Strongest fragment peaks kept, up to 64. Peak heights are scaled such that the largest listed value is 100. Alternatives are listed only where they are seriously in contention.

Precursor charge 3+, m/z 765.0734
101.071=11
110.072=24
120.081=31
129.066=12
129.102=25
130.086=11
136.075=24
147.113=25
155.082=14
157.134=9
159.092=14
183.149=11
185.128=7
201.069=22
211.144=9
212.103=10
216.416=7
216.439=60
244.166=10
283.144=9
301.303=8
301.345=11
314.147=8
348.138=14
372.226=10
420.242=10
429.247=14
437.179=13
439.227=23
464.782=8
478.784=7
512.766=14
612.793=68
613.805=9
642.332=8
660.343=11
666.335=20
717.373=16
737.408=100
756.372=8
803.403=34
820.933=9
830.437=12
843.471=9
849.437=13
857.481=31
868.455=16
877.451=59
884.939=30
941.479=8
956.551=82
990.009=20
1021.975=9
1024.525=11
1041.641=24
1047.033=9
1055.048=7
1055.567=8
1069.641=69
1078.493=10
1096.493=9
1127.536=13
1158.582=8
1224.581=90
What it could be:
1. IASASRVTAVIPCFPYARQDK (confidence 90%)
Modified residues: none | Formula: C102H165N29O29S | Monoisotopic mass: 2292.2049 Da | Share of listed intensity explained: 57% | Cleavages seen: 8 of 20 | Precursor neutral mass: 2292.198 Da | Order taken from the database: I1-A2, S3-A9, P15-D20
Labelled peaks: y10 = 1224.581; b10 = 956.551; b11 = 1069.641; y10 2+ = 612.793; y7 = 877.451; b9 = 857.481; imm. F = 120.081; y1 = 147.113; y1-H2O = 129.102; a11 = 1041.641; imm. Y = 136.075; y7 2+ = 439.227; PC internal = 201.069; PCF internal = 348.138; y8 2+ = 512.766; b9 2+ = 429.247; y9 = 1127.536; b16-NH3 2+ = 830.437; IP-CO internal = 183.149; y1-NH3 = 130.086; y11-H2O 2+ = 660.343; imm. Q = 101.071; y8 = 1024.525; b9-H2O 2+ = 420.242; a3 = 244.166; a2 = 157.134; IP internal = 211.144; b10 2+ = 478.784; y19 2+ = 1055.048; b2 = 185.128

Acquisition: Origin (species): Mus musculus. Recorded for this sample: strain: C57BL/10J; extract: SDS lysate, MED FASP LysC and trypsin digest. The protease here was trypsin. Spectra from Q Exactive HF, fragmentation method HCD.